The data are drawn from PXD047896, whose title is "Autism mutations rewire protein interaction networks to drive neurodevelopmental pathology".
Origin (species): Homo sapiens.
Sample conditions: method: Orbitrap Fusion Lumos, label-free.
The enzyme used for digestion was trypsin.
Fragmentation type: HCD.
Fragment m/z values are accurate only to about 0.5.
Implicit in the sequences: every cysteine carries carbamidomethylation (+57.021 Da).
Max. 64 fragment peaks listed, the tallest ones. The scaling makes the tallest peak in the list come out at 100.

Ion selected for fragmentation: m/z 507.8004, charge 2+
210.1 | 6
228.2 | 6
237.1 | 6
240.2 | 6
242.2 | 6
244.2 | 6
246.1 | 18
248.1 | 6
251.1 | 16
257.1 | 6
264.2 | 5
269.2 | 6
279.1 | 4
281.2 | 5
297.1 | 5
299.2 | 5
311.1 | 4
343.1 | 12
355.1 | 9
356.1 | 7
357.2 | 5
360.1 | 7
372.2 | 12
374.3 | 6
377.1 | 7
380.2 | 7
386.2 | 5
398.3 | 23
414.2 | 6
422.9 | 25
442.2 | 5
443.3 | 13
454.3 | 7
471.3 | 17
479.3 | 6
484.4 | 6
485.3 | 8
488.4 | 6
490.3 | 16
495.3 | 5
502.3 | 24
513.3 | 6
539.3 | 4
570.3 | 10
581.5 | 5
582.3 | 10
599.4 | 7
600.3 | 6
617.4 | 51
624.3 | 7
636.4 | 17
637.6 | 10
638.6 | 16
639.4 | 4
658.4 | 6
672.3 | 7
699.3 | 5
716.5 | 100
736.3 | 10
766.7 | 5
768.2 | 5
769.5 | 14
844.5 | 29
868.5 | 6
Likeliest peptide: GLKVDQQVK
Probability correct: 99%
PTMs: none
Chemical formula: C44H79N13O14
Monoisotopic mass: 1013.5869 Da
Explained intensity: 51%
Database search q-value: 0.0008
Protein match: Eukaryotic translation initiation factor 4E transporter (EIF4ENIF1, Q9NRA8)
Protein positions: 444-452
Protein's organism: Homo sapiens
Neutral mass: 1013.586 Da
Fragment assignments:
y2: 246.1
y3: 374.3
y4: 502.3
y5: 617.4
y6: 716.5
y7: 844.5
y7(2+): 422.9
y8(2+): 479.3
b3: 299.2
b4: 398.3
b5: 513.3
b7: 769.5
b8: 868.5
y2-H2O: 228.2
y4-H2O: 484.4
y4-NH3: 485.3
y5-H2O: 599.4
b3-H2O: 281.2
b5-H2O: 495.3
b6-NH3: 624.3